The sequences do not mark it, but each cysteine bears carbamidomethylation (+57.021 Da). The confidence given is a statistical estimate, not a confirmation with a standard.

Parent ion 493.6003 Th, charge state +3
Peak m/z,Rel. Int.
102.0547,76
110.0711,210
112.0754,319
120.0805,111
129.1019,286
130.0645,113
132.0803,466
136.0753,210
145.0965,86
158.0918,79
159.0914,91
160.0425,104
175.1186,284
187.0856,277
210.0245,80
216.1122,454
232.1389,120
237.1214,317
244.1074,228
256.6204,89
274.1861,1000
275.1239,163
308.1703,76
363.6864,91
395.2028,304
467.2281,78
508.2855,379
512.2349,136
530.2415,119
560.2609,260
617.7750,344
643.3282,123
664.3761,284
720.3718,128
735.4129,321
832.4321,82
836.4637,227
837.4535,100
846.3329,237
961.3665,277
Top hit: HHGPTITAK(+27.99)LYGR
Assignment confidence: probable
Alternatives: none
Modifications: formylation on K9
Chemical formula: C66H103N21O18
Calculated mass: 1477.7790 Da
Backbone bonds with an ion: 9 of 12
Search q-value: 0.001
Protein: Protein AMBP (AMBP, P02760)
Residues: 141-153
Protein's organism: Homo sapiens
Peak assignments: Imm-H 110.07, Imm-Y 136.08, y1-NH3+ 158.09, y1+ 175.12, y2+ 232.14, b5-H2O++ 256.62, b2+ 275.12, b7-H2O++ 363.69, y3+ 395.20, y4+ 508.29, b5-H2O+ 512.23, b5+ 530.24, b6+ 643.33, y5+ 664.38, y6+ 735.41, y7+ 836.46

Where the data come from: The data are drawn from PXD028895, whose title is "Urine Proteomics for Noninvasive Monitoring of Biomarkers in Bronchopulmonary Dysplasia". The sample comes from Homo sapiens. The sample: material: urine; time: within 72 hours of birth; extract: MStern Blotting tryptic digest. The enzyme used for digestion was trypsin. Instrument used: Q Exactive. Fragmentation used: HCD.